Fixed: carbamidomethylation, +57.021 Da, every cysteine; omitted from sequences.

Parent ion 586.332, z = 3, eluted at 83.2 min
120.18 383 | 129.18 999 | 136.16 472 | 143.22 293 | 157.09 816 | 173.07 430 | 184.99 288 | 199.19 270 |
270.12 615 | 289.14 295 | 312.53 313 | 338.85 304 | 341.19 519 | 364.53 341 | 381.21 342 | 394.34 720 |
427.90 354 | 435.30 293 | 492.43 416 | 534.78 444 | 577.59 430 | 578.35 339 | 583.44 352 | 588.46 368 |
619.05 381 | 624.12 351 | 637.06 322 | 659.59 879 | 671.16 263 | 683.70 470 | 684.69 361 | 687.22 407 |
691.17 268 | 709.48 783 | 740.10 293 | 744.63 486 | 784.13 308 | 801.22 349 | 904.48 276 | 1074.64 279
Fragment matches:
y3: 289.14
y11: 1074.64
y12++: 588.46
y13++: 624.12
y14++: 659.59
y16++: 744.63
y17++: 801.22
b1: 157.09
b2: 270.12
b3: 341.19
b14-NH3++: 691.17
a1 or y1-H2O: 129.18
Matches:
- [Carbamyl]-LIAVAATGTDVVDKAAAK - high
PTMs: carbamylation on the N-terminus
Chemical formula: C76H133N21O26
Theoretical neutral mass: 1755.9731 Da
Explained intensity: 37%
Bonds covered: 8 of 17
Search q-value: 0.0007
From protein: Glycerate dehydrogenase (hprA, A0A1S1P8W2)
Residues: 68-85
Measured neutral mass: 1755.974 Da
Residues whose order the peaks leave open: G8-A15, A16-K18

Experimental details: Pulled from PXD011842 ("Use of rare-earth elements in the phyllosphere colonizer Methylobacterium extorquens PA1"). Material from Methylorubrum extorquens PA1 was analysed. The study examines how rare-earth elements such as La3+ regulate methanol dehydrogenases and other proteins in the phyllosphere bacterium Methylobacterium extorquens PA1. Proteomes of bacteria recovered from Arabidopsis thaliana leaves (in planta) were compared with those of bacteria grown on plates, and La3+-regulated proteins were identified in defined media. Experimental condition: strain: PA1; material: bacterial cells. Peptides were produced with trypsin as the protease. The instrument in this experiment was Orbitrap Fusion; ions were fragmented by HCD. Expect fragment mass errors of up to 0.5 m/z.